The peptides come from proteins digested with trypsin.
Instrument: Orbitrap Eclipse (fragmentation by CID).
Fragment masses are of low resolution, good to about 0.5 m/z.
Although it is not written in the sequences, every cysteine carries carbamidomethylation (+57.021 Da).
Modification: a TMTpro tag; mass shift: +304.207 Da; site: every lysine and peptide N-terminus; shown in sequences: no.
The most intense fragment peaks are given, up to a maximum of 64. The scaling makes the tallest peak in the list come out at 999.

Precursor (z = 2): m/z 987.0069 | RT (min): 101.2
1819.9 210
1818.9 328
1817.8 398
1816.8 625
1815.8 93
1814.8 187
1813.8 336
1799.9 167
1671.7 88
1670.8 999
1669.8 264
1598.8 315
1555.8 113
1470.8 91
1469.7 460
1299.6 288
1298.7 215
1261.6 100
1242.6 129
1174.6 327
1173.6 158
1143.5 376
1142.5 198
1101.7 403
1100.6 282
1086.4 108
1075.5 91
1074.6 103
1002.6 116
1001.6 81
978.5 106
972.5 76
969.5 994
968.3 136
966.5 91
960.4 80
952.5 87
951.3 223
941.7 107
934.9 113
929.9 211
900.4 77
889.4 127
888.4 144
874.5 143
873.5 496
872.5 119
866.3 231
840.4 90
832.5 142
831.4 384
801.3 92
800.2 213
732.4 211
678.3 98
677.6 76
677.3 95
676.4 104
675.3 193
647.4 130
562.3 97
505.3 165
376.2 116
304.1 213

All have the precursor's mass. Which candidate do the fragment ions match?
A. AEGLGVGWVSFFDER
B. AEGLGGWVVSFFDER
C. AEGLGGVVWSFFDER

Choice A (AEGLGVGWVSFFDER). b and y ion matches: 14 for A, 11 for B and 11 for C.

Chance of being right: 99%
Ion assignments: y2 304.1 | b1 376.2 | b2 505.3 | b3 562.3 | a4 647.4 | b4 675.3 | b4 isotope 676.4 | b5 732.4 | y6 800.2 | y6 isotope 801.3 | b6 831.4 | b6 isotope 832.5 | b7 888.4 | b8 1074.6 | y9 1142.5 | b9 1173.6 | b10-18 1242.6 | y11 1298.7 | b13 1669.8